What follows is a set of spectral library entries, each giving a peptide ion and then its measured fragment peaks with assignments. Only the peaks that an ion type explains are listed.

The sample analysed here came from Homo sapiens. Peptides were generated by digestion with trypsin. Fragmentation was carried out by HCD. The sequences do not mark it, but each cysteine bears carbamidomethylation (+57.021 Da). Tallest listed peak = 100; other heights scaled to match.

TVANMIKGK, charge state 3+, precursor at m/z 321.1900
<pre>
- 761.443 4 = y7
- 690.405 11 = y6
- 673.375 7 = y6-NH3
- 576.360 23 = y5
- 445.319 22 = y4
- 359.179 4 = internal NMI
- 332.233 20 = y3
- 317.133 6 = internal ANM
- 314.222 8 = y3-H2O
- 204.136 21 = y2
- 201.126 9 = b2
- 186.125 6 = y2-H2O
- 173.130 100 = a2
- 147.114 5 = y1
- 130.088 4 = y1-NH3
- 129.104 40 = y1-H2O
</pre>
Reliability: 99%

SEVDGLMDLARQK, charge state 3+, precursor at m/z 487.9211
<pre>
- 861.465 45 = y7
- 730.424 40 = y6
- 623.337 48 = y11^2
- 615.398 24 = y5
- 573.804 44 = y10^2
- 516.290 41 = y9^2
- 502.314 17 = y4
- 286.141 18 = internal DGL
- 272.125 22 = internal VDG
- 258.146 11 = y2-NH3
- 217.083 71 = b2
- 215.103 10 = internal VD
- 189.088 100 = a2
- 187.108 8 = internal VD-CO
- 171.114 8 = internal GL
- 147.113 28 = y1
- 143.118 15 = internal GL-CO
- 130.087 27 = y1-NH3
- 129.103 29 = y1-H2O
- 104.054 13 = immonium M
- 102.055 14 = immonium E
</pre>
Reliability: 99%

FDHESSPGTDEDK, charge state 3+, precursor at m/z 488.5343
<pre>
- 761.328 26 = y7
- 743.320 21 = y7-H2O
- 703.261 27 = b6
- 685.256 39 = b6-H2O
- 664.278 67 = y6
- 646.262 28 = y6-H2O
- 616.234 15 = b5
- 607.256 25 = y5
- 598.224 14 = b5-H2O
- 529.203 24 = b4
- 506.209 24 = y4
- 400.160 22 = b3
- 391.181 17 = y3
- 381.168 62 = y7^2
- 372.163 40 = a3
- 267.109 17 = internal HE
- 262.139 38 = y2
- 253.093 15 = internal DH
- 147.113 46 = y1
- 130.086 25 = y1-NH3
- 129.102 100 = y1-H2O
- 120.081 50 = immonium F
- 110.072 35 = immonium H
- 102.056 12 = immonium E
</pre>
Reliability: 99%

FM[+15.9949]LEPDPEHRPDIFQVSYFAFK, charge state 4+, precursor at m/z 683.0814
<pre>
- 991.511 56 = y16^2 iso1
- 991.004 37 = y16^2
- 935.437 34 = b15^2 iso1
- 934.942 18 = b15^2
- 877.947 14 = y14^2
- 870.905 15 = b14^2
- 861.448 83 = y7
- 762.382 100 = y6
- 731.697 47 = y18^3
- 675.344 32 = y5
- 661.004 55 = y16^3
- 537.238 49 = b4
- 512.286 31 = y4
- 494.224 14 = b12^3
- 408.196 14 = b3
- 295.110 76 = b2
- 294.181 34 = y2
</pre>
Reliability: 99%